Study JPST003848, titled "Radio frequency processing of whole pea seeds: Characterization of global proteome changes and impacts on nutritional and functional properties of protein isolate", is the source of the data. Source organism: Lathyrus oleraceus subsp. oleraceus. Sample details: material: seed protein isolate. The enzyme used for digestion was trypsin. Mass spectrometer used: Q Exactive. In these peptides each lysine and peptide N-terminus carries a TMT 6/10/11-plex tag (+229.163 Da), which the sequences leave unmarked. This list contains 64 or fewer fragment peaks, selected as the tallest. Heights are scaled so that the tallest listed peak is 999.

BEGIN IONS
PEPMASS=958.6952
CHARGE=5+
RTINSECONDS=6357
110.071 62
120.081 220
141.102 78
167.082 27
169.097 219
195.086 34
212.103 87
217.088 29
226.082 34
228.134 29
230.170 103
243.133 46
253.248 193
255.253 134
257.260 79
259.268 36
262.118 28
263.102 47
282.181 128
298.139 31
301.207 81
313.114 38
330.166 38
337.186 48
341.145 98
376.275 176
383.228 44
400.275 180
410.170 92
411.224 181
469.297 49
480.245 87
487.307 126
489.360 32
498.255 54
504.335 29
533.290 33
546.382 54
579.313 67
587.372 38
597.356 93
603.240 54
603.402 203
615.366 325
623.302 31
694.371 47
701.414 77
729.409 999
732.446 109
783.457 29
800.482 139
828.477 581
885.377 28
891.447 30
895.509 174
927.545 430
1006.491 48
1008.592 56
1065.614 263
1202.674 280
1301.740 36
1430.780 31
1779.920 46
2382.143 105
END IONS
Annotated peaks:
y1: 376.28
y2: 489.36
y3: 546.38
y4: 603.40
y5: 732.45
y6: 895.51
y7: 1008.59
y8: 1065.61
y9: 1202.67
y10: 1301.74
y11: 1430.78
y14: 1779.92
y19: 2382.14
b1: 301.21
b2: 400.28
b3: 487.31
b4: 615.37
b5: 729.41
b6: 828.48
b7: 927.55
b3-18: 469.30
b4-18: 597.36
a4: 587.37
a5: 701.41
a6: 800.48
int. PA-28: 141.10
int. PA: 169.10
int. HG: 195.09
int. PN: 212.10
int. LN: 228.13
int. LE: 243.13
int. NF: 262.12
int. FD: 263.10
int. PAL: 282.18
int. LES: 330.17
int. PNE: 341.15
int. FFD: 410.17
int. PALE: 411.22
int. PALES: 498.26
int. PNEFD: 603.24
immonium H: 110.07
immonium F: 120.08
whole tag: 230.17
Peptide: AVSQNVVPALESVFFDLNFTPNEFDSFDEVHGLYEGGIK (prob. 0.90)
Modified residues: only the fixed ones
Backbone bonds with an ion: 20 of 38
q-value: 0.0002